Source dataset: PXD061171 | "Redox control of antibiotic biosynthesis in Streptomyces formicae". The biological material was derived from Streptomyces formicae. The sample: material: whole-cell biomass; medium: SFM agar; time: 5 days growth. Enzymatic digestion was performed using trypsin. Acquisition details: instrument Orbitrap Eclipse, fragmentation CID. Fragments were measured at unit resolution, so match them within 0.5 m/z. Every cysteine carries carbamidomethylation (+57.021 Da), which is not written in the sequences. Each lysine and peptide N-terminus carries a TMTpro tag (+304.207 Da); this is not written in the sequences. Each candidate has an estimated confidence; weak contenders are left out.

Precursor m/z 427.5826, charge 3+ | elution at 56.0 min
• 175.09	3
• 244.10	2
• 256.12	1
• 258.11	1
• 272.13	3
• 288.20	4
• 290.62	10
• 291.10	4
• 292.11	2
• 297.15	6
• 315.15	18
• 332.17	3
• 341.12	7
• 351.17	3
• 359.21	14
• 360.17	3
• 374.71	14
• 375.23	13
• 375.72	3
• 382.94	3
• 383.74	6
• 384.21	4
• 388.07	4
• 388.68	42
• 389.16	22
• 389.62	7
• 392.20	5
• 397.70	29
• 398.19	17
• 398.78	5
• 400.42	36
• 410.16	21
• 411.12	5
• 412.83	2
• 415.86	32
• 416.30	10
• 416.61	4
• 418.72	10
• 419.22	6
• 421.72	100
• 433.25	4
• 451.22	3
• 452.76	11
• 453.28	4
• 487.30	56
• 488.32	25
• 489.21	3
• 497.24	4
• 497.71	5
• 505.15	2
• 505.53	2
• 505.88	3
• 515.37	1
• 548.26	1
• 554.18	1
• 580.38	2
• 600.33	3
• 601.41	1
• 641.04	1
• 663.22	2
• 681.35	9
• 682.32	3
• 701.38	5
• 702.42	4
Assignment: GAM(ox)TLQALR, almost certain, 99%
Modifications: oxidation on M3 | Theoretical neutral mass: 1279.7243 Da | Error: +1.3 ppm | Explained intensity: 56% | Bond coverage: 7 of 8 | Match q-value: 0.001 | Protein's organism: Streptomyces formicae | Order not fixed by the main ion series: G1-A2
Fragment matches: 175.09 [y1], 288.20 [y2], 290.62 [b3++], 351.17 [y6++], 359.21 [y3], 360.17 [y3 isotope], 388.68 [b5-H2O++], 397.70 [b5++], 415.86 [y7-H2O++], 421.72 [parent-H2O+++], 433.25 [b2], 452.76 [b6-H2O++], 487.30 [y4], 488.32 [y4 isotope], 600.33 [y5], 601.41 [y5 isotope], 681.35 [b4], 682.32 [b4 isotope], 701.38 [y6]